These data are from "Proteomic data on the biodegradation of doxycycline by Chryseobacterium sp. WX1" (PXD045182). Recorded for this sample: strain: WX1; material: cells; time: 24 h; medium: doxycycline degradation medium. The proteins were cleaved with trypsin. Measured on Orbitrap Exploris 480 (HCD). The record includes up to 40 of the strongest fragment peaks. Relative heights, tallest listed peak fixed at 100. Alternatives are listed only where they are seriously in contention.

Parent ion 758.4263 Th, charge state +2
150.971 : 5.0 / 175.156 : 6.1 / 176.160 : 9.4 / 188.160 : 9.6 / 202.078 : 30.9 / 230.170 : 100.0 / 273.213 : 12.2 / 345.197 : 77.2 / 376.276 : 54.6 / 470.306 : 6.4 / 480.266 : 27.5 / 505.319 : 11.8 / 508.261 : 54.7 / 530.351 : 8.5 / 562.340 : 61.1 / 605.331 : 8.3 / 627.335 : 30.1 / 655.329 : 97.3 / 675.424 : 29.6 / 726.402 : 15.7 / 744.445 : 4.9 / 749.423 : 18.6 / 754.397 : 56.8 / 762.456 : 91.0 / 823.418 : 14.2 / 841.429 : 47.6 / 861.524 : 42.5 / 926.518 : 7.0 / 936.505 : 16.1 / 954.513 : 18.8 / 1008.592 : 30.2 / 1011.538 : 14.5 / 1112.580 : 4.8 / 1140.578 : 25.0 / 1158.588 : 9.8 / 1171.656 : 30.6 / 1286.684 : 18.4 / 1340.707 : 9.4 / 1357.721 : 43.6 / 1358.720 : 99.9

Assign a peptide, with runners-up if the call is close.
[TMT6plex]-DYFVSLGEK[TMT6plex] - 99%

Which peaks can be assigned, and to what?
230.170 -> whole tag | 345.197 -> b1 | 376.276 -> y1 | 480.266 -> a2 | 505.319 -> y2 | 508.261 -> b2 | 562.340 -> y3 | 627.335 -> a3 | 655.329 -> b3 | 675.424 -> y4 | 726.402 -> a4 | 744.445 -> y5-H2O | 749.423 -> parent-H2O^2 | 754.397 -> b4 | 762.456 -> y5 | 823.418 -> b5-H2O | 841.429 -> b5 | 861.524 -> y6 | 926.518 -> a6 | 936.505 -> b6-H2O | 954.513 -> b6 | 1008.592 -> y7 | 1011.538 -> b7 | 1112.580 -> a8 | 1140.578 -> b8 | 1171.656 -> y8